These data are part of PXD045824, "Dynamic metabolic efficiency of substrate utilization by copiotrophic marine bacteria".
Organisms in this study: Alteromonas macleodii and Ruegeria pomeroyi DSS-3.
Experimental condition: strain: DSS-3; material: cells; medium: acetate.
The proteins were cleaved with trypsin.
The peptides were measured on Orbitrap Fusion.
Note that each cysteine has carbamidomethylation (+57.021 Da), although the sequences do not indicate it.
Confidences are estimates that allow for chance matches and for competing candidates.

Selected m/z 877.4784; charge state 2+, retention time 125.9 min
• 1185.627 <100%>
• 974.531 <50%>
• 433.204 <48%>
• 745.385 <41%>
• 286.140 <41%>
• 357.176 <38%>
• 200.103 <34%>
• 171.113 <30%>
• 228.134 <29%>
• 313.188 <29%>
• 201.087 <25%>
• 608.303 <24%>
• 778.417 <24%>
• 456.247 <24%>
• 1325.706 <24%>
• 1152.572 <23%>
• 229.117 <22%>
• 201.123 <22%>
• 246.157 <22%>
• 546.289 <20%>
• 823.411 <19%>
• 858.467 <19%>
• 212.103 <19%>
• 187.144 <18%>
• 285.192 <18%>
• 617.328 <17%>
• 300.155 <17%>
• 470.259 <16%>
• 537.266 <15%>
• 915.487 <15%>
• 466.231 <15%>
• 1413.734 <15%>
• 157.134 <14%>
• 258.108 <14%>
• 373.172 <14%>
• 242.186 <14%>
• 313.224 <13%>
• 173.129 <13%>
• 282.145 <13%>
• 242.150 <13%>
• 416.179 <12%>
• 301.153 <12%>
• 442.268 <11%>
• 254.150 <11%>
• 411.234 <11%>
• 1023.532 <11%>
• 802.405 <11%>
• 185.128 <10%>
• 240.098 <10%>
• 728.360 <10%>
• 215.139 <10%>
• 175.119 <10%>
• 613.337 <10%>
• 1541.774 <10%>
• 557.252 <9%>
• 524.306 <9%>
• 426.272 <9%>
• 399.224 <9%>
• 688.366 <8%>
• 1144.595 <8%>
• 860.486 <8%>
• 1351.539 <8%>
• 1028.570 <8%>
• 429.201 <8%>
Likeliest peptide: VAGLDLPNPVGLAAGFDK - 99%
Molecular formula: C80H128N20O24
Theoretical neutral mass: 1752.9410 Da
Precursor mass error: +0.7 ppm
Matched intensity: 39%
Order not shown by the fragments: V1-A2, P7-N8, P9-L12, G15-K18
Fragment annotation: y4 (466.231) | y5 (537.266) | y6 (608.303) | y10 (974.531) | y12 (1185.627) | y14 (1413.734) | b2 (171.113) | b3 (228.134) | b5 (456.247) | int. AAG (200.103) | int. AGL (242.150) | int. PVG (254.150) | int. GLD (286.140) | int. GLAA (313.188) | int. AGLD (357.176) | int. GLDL (399.224)
Probable co-eluting peptide: TITDPEALIDEAIQAR [z=2] - y1 (175.119) | b2 (215.139) | y2 (246.157) | y7 (802.405) | y8 (915.487) | y9 (1028.570) | y12 (1325.706) | y14 (1541.774)